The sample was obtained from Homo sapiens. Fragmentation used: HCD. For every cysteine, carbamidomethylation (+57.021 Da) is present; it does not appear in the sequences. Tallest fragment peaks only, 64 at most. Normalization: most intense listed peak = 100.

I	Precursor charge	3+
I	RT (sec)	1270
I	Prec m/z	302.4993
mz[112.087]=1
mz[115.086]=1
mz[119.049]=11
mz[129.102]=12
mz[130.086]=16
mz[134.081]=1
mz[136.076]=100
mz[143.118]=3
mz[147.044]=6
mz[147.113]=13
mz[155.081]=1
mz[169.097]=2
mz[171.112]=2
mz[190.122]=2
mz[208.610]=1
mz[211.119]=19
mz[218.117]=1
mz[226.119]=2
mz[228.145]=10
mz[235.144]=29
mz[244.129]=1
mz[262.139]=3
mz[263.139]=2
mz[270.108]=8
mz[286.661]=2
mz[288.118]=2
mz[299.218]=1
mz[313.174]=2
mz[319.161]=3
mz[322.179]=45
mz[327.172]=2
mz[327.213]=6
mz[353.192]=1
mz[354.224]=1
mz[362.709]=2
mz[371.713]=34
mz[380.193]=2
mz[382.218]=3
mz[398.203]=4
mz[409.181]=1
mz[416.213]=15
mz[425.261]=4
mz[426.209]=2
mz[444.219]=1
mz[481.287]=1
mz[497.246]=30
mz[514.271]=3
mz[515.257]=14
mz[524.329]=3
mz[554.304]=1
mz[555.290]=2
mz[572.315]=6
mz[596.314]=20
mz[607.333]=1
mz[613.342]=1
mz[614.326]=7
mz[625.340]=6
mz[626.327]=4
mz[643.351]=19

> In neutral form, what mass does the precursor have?
By the relation M = (m/z − 1.00728) × 3, M is 904.476 Da.

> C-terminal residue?
The residue is lysine (K).

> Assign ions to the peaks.
147.113 (y1 +K), 262.139 (y2 +D), 319.161 (y3 +G), 416.213 (y4 +P), 208.610 (y4^2), 572.315 (y5 +R), 286.661 (y5^2), 643.351 (y6 +A), 322.179 (y6^2), 371.713 (y7^2 +V), 263.139 (b2 +YV), 380.193 (b7^2), 129.102 (y1-H2O), 130.086 (y1-NH3), 244.129 (y2-H2O), 398.203 (y4-H2O), 554.304 (y5-H2O), 555.290 (y5-NH3), 625.340 (y6-H2O), 626.327 (y6-NH3), 313.174 (y6-H2O^2), 362.709 (y7-H2O^2), 235.144 (a2), 143.118 (internal VA-CO), 155.081 (internal PG), 171.112 (internal VA), 228.145 (internal AR), 270.108 (internal PGD), 327.213 (internal VAR), 382.218 (internal ARPG), 426.209 (internal RPGD), 112.087 (immonium R-NH3), 136.076 (immonium Y)

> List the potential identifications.
YVARPGDK
Match confidence: 99%
Alternatives: -